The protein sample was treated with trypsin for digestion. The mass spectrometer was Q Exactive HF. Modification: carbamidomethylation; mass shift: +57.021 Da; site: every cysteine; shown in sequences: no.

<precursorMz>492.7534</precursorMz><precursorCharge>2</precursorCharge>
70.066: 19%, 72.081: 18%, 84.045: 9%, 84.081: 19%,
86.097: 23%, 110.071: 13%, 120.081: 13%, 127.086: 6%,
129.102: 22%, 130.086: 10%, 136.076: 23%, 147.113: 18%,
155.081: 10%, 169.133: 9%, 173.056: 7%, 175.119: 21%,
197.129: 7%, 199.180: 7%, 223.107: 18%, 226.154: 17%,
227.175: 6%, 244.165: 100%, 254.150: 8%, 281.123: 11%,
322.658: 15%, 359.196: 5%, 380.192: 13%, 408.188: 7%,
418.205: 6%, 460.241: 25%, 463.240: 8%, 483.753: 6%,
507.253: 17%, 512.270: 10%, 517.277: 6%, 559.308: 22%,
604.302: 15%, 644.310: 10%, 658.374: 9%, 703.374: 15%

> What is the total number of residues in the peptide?
The peptide has 10 residues.

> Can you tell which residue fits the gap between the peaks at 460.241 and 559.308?
The observed gap, 99.067, agrees with the residue mass of valine (V), 99.068.

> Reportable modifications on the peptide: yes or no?
Negative.

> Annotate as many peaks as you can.
70.066 = imm P | 72.081 = imm V | 84.081 = imm K-NH3 | 127.086 = int. GP-CO | 129.102 = y1-H2O | 130.086 = y1-NH3 | 147.113 = y1 | 155.081 = int. GP | 169.133 = int. PV-CO | 173.056 = b2 | 197.129 = int. PV | 226.154 = y2-H2O | 244.165 = y2 | 254.150 = int. GPV | 359.196 = y3 | 408.188 = b5-H2O | 460.241 = y4 | 507.253 = b6-H2O | 512.270 = int. PVVTD | 559.308 = y5 | 658.374 = y6

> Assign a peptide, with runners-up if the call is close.
#1 GDGPVVTDPK 0.99

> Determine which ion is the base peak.
m/z 244.165 is identified as y2, representing the last 2 residues (PK), charge 1+.